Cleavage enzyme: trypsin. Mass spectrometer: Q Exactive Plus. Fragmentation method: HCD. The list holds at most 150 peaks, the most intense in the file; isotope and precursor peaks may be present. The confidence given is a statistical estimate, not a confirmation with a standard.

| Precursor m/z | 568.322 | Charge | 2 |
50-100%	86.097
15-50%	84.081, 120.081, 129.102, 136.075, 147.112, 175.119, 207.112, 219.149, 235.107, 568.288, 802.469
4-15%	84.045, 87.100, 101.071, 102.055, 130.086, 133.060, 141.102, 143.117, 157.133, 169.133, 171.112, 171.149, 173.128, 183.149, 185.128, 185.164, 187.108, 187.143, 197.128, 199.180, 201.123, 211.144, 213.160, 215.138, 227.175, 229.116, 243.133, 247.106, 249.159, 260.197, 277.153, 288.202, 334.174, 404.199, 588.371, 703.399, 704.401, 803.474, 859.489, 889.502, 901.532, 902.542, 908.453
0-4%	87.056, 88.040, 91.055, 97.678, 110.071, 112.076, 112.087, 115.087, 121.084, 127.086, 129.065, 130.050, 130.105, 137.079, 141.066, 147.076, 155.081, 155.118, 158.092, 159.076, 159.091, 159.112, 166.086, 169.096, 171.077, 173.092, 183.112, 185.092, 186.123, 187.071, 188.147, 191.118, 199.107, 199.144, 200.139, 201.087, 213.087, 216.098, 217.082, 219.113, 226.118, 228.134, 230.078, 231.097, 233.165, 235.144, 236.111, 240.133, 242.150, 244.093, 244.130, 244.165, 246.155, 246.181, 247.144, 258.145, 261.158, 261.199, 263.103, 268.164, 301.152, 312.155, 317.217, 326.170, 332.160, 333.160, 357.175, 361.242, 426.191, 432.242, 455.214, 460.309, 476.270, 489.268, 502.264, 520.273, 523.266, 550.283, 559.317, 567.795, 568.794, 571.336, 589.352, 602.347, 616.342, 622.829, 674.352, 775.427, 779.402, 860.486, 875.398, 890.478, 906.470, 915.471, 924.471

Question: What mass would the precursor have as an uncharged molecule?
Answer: 1134.629 Da, from (m/z − 1.00728) × 2.

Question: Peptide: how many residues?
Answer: 10 residues long.

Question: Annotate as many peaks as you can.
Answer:
  147.112 y1 +K
  260.197 y2 +L
  460.309 y4 +SL
  588.371 y5 +Q
  703.399 y6 +D
  802.469 y7 +V
  901.532 y8 +V
  235.107 b2 +AY
  334.174 b3 +V
  129.102 y1-18
  130.086 y1-17
  571.336 y5-17
  207.112 a2
  559.317 parent-18(2+)
  84.045 imm Q-17
  84.081 imm K-17
  86.097 imm L/I
  88.040 imm D
  101.071 imm Q
  136.075 imm Y
  87.100 imm L/I M+1
  130.105 y1-18 M+1
  137.079 imm Y M+1
  236.111 b2 M+1
  261.199 y2 M+1
  704.401 y6 M+1
  803.474 y7 M+1
  902.542 y8 M+1

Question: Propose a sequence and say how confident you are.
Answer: AYVVDQSLLK
Confidence: 0.99

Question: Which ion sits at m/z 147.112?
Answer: The identity of the m/z 147.112 peak is y1: the last residue (K), charge 1+.

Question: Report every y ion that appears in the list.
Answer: y1, y2, y4, y5, y6, y7 and y8.

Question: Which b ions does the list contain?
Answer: b2 and b3.

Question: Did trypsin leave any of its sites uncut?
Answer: None present.